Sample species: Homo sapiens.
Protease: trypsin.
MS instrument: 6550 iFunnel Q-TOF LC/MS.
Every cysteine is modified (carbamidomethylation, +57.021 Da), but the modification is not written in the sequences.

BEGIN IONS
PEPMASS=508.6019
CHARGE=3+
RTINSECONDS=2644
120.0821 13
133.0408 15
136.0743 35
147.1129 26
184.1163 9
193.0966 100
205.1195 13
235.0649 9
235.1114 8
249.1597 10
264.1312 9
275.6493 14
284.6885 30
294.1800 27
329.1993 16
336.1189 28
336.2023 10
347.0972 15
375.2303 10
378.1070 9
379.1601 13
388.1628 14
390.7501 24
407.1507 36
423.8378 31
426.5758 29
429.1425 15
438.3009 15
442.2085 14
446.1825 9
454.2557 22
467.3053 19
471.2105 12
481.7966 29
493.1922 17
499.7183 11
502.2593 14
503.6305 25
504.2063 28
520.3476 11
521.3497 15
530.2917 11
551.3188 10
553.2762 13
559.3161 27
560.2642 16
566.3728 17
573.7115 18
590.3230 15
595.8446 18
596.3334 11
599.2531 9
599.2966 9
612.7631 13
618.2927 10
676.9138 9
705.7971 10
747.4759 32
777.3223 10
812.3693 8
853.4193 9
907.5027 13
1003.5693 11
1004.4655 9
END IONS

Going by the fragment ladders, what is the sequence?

Precursor record: m/z 508.6019 | charge 3+ | neutral mass 1522.784 Da.

y series, C-terminal end first, starting from the mass of water plus a proton (19.018):
y1 147.1129: +128.0951 = K
y2 294.1800: +147.0671 = F
y4 520.3476: +226.1676 = a mass that would fit L/I + L/I
y6 747.4759: +227.1283 = tentatively A + R, or L/I + N, or Q + V, order unknown
y7 907.5027: +160.0268 = C(+57.02)
The last y ion falls 616.29 short of MH+, which corresponds to a gap, left open

b ladder, read from the N-terminal end, beginning with a proton (1.007):
b? 336.1189: +335.1116 = a gap, left open
b? 407.1507: +71.0318 = A
b? 504.2063: +97.0556 = P
b? 777.3223: +273.1160 = tentatively C(+57.02) + L/I, or S + W, order unknown

Between the cleavages of b 504.2063 and y 907.5027, by the precursor mass: 113.09 = L/I

These steps get as far as <335.1116>APLC<227.1283><226.1676>FK, leaving the gaps open. L stands for leucine or isoleucine, which have the same mass.

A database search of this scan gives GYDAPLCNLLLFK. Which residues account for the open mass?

Gap 335.1116 -> GYD (335.112)
Gap 227.1283 -> NL (227.127)
Gap 226.1676 -> LL (226.168)
Total: 1522.785 Da calculated, 1522.784 Da from the precursor.

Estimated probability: 0.99
Ions assigned: 147.1129 (y1), 294.1800 (y2), 520.3476 (y4), 747.4759 (y6), 907.5027 (y7), 454.2557 (y7 2+), 559.3161 (y9 2+), 336.1189 (b3), 407.1507 (b4), 504.2063 (b5), 777.3223 (b7), 1003.5693 (y8-NH3), 193.0966 (a2), 379.1601 (a4), 388.1628 (internal LCN), 442.2085 (internal APLC), 120.0821 (immonium F), 133.0408 (immonium C(cam)), 136.0743 (immonium Y)